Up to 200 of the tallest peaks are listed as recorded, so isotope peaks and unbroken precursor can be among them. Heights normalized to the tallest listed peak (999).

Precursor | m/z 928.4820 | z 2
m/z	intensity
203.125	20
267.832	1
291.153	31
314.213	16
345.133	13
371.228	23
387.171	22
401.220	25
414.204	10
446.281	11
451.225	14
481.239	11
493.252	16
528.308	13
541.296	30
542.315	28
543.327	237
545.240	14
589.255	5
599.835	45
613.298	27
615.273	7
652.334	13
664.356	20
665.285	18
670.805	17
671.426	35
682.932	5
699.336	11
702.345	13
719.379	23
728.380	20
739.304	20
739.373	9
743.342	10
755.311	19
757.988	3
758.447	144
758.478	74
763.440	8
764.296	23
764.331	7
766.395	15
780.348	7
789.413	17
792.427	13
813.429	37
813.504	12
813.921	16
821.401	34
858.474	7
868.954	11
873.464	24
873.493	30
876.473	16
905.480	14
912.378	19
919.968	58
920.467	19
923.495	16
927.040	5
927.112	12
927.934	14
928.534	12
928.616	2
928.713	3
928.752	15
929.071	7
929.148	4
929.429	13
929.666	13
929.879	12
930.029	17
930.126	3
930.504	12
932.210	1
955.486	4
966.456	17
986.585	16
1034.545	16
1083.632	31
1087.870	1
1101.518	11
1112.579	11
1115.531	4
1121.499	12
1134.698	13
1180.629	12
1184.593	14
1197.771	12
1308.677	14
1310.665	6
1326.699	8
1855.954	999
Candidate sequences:
#1 VMLGET(fo)NPIDSKPGTIR - 80%
#2 other - 20%
Observed mass: 1854.949 Da
Assignments:
203.13,a2
401.22,b4
446.28,y4
542.32,y10++
543.33,y5
671.43,y6
719.38,y13-H2O++
728.38,y13++
758.45,y7
813.43,y15++
873.49,y8
919.97,precursor-NH3++
920.47,precursor-NH3++ 13C
966.46,b9-NH3
986.59,y9
1083.63,y10
1180.63,y11-NH3
1308.68,y12-H2O
1326.70,y12

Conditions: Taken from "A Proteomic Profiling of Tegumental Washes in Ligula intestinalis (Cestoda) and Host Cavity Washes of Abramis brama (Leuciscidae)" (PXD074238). Conditions of this sample: extract: PBS wash with protease inhibitors. Digestion of the proteins employed trypsin. Mass spectrometer used: timsTOF Pro.